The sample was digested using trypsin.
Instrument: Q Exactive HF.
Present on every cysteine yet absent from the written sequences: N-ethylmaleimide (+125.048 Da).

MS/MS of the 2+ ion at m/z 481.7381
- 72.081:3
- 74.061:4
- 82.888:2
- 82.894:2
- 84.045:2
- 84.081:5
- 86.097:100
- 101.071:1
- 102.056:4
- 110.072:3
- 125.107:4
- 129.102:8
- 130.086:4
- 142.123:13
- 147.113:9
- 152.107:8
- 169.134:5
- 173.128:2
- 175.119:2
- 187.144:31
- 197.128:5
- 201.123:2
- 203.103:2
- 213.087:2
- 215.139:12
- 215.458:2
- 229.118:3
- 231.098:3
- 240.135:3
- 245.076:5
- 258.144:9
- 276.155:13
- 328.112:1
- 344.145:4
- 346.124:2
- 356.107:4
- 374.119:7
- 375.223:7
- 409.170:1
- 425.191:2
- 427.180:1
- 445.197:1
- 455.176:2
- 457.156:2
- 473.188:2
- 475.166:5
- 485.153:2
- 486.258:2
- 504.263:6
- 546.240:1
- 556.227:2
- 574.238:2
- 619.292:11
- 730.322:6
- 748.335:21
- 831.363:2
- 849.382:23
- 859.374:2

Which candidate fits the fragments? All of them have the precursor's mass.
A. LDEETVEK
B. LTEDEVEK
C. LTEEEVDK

Best fit: B

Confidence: confident
Annotation: 72.08 [V immonium], 74.06 [T immonium], 84.05 [E-18 immonium], 84.08 [K-17 immonium], 86.10 [L/I immonium], 102.06 [E immonium], 129.10 [y_1-18], 130.09 [y_1-17], 147.11 [y_1], 187.14 [a_2], 197.13 [b_2-18], 201.12 [EV-28 internal], 203.10 [TE-28 internal], 213.09 [TE-18 internal], 215.14 [b_2], 229.12 [EV internal], 231.10 [TE internal], 245.08 [ED internal], 258.14 [y_2-18], 276.16 [y_2], 328.11 [TED-18 internal], 344.15 [DEV internal], 346.12 [TED internal], 356.11 [EDE-18 internal], 374.12 [EDE internal], 375.22 [y_3], 425.19 [y_7^2], 473.19 [EDEV internal], 475.17 [TEDE internal], 486.26 [y_4-18], 504.26 [y_4], 619.29 [y_5], 730.32 [y_6-18], 748.34 [y_6], 831.36 [y_7-18], 849.38 [y_7]